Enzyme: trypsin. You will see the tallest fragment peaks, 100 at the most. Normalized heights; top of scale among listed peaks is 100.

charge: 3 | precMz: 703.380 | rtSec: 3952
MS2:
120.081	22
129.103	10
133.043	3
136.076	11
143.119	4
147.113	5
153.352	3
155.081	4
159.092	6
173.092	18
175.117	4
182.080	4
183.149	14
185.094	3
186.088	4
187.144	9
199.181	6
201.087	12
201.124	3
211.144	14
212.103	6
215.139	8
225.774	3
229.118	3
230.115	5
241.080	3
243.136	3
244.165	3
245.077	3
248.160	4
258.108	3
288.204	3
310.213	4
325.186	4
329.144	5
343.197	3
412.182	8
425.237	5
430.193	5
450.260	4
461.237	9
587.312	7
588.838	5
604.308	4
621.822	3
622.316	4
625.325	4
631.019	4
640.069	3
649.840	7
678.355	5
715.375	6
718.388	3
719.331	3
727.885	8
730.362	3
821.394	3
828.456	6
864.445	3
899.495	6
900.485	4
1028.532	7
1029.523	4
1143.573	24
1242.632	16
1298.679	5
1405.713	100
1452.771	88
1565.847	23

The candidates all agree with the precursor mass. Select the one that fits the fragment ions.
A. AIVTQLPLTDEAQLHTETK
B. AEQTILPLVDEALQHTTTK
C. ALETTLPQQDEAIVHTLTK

Option B.

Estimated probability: 0.99
Annotated peaks:
y1-H2O	129.103
y1	147.113
a2	173.092
int LP-CO	183.149
int TI-CO	187.144
b2	201.087
int LP	211.144
int QT-H2O	212.103
int TI	215.139
int QT	230.115
int DE	245.077
y2	248.160
int EQ	258.108
int PLV	310.213
int QTI-H2O	325.186
b3	329.144
int QTI	343.197
b4-H2O	412.182
int PLVD	425.237
b4	430.193
y4	450.260
y5	587.312
y11^2	621.822
y12^2	678.355
y6	715.375
y13-NH3^2	718.388
y7	828.456
y8	899.495
y9	1028.532
y10	1143.573
y11	1242.632
y13	1452.771
y14	1565.847